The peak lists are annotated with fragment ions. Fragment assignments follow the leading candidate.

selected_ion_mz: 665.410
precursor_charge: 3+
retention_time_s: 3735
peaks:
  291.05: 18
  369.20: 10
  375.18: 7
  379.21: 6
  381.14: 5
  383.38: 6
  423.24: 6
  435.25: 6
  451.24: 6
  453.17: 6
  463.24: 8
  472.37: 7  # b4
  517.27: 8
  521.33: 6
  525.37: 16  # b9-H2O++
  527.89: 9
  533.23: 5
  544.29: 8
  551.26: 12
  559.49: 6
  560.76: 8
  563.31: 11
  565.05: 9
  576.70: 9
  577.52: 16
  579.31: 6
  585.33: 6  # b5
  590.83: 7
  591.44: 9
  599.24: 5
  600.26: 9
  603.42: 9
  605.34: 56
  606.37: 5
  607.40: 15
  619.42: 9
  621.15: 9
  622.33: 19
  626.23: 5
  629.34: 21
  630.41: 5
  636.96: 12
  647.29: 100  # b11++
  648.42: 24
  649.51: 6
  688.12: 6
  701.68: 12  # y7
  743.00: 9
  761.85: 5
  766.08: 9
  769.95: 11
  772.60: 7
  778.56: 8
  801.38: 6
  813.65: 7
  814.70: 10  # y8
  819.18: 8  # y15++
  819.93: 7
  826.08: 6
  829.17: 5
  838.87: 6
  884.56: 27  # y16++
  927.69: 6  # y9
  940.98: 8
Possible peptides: {"ILMNLKPEQILTLLGLGK": "99%"}
Theoretical neutral mass: 1993.2010 Da
Share of listed intensity explained: 27%
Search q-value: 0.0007
Organism: Mesomycoplasma hyopneumoniae
Precursor neutral mass: 1993.208 Da
Order not fixed by the main ion series: K6-Q9, T12-K18

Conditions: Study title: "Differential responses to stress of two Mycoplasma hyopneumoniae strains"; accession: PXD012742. The study's record names Mesomycoplasma hyopneumoniae J and Mesomycoplasma hyopneumoniae 7448. Sample details: strain: 7448; treatment: control (no stress). The proteins were cleaved with trypsin. Data were collected with CID fragmentation on LTQ Orbitrap Elite. Fragments were measured at unit resolution, so match them within 0.5 m/z.